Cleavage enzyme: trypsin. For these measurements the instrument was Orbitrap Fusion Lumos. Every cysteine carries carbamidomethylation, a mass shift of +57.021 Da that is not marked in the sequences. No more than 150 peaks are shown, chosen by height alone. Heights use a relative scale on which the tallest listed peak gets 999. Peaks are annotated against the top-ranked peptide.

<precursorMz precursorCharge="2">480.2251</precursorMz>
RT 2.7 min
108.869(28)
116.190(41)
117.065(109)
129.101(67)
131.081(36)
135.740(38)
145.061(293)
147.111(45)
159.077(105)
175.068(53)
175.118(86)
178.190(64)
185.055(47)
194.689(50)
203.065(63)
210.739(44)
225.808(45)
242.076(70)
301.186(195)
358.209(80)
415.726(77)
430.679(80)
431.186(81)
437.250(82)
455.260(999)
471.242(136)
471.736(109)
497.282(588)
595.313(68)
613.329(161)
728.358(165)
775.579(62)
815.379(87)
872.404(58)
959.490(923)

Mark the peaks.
[(147.111, "y1 +K"), (301.186, "y3 +PG"), (358.209, "y4 +G"), (455.260, "y5 +P"), (613.329, "y7 +GT"), (728.358, "y8 +D"), (815.379, "y9 +S"), (872.404, "y10 +G"), (145.061, "b2 +SG"), (129.101, "y1-18"), (595.313, "y7-18"), (117.065, "a2"), (131.081, "int(GT-28)"), (159.077, "int(GT)"), (185.055, "int(SD-18)"), (203.065, "int(SD)")]

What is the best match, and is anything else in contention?
SGSDGTPGPGK (prob. 0.99)

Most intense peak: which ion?
The peak at m/z 455.260 is assigned to y5, which represents the last 5 residues (PGPGK), charge 1+.

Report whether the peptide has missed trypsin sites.
Zero missed sites.

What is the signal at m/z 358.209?
Ion y4 is the peak at m/z 358.209: the last 4 residues (GPGK), charge 1+.